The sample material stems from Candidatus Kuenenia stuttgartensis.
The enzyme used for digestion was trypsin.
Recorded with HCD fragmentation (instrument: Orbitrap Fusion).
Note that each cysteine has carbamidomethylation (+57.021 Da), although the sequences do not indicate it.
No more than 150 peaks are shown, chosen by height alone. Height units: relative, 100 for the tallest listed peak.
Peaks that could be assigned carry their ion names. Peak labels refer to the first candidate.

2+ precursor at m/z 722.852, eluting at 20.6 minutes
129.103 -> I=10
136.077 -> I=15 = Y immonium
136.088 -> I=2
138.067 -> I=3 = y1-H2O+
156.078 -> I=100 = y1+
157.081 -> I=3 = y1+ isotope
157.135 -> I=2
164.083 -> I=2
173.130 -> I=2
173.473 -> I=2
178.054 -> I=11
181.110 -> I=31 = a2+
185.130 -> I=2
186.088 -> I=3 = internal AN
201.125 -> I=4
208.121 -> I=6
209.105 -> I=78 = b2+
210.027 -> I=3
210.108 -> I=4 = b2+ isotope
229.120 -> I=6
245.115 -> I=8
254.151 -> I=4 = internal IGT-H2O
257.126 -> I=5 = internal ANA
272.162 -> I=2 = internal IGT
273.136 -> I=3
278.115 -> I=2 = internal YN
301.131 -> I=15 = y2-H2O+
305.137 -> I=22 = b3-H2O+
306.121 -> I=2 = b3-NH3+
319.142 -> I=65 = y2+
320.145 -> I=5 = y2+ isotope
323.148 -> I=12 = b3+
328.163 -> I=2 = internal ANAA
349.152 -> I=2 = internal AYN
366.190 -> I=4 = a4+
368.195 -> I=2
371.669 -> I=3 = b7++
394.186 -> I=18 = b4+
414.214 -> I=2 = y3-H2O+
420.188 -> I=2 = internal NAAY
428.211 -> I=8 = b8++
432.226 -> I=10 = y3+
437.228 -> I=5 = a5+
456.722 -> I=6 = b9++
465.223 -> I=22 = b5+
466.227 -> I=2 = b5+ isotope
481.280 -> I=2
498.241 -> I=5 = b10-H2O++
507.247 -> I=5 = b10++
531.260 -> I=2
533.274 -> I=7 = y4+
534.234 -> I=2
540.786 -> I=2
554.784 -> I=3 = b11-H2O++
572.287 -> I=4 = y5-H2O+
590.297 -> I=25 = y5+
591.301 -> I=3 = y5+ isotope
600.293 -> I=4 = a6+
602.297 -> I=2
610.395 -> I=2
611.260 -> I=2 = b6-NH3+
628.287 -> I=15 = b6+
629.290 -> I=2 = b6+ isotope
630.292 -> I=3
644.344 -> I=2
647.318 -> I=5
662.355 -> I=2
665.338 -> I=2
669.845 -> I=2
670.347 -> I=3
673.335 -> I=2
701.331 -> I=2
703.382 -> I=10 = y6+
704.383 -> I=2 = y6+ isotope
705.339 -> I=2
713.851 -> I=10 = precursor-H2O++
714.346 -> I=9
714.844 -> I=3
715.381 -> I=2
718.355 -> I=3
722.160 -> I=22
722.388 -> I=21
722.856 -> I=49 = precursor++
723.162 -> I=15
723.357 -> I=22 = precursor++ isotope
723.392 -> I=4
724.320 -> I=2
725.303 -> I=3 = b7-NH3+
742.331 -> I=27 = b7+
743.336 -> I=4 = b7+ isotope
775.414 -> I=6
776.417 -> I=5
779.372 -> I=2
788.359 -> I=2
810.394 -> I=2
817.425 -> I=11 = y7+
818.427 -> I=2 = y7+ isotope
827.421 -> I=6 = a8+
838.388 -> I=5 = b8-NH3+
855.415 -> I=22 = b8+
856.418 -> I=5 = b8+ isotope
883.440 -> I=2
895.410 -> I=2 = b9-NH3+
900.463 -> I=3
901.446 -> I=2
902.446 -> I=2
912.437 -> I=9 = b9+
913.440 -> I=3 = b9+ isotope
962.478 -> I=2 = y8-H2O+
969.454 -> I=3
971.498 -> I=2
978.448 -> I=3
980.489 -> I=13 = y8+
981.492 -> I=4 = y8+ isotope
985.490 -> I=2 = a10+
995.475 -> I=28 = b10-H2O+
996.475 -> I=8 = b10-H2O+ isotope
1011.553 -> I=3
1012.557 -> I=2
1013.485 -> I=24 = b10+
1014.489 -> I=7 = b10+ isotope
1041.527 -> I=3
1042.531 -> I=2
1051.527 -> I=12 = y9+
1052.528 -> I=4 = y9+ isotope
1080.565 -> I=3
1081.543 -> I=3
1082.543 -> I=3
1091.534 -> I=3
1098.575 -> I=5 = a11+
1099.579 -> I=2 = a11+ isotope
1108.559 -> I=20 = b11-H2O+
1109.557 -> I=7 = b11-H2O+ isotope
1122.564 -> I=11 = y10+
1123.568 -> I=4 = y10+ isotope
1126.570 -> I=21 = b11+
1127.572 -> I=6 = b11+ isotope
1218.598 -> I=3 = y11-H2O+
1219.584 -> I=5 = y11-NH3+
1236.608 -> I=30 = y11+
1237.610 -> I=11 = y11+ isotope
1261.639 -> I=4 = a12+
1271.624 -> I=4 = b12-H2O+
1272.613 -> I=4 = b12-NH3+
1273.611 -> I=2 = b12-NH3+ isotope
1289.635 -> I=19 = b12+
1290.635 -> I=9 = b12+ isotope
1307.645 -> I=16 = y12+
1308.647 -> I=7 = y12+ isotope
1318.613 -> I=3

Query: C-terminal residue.
Histidine, written H.

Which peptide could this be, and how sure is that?
HANAAYNIGTIYH
Confidence: very strong

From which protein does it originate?
Uncharacterized protein (kustc0695, Q1PW29, Kuenenia stuttgartiensis), residues 325 to 337 (other genes whose proteins hold it: 1).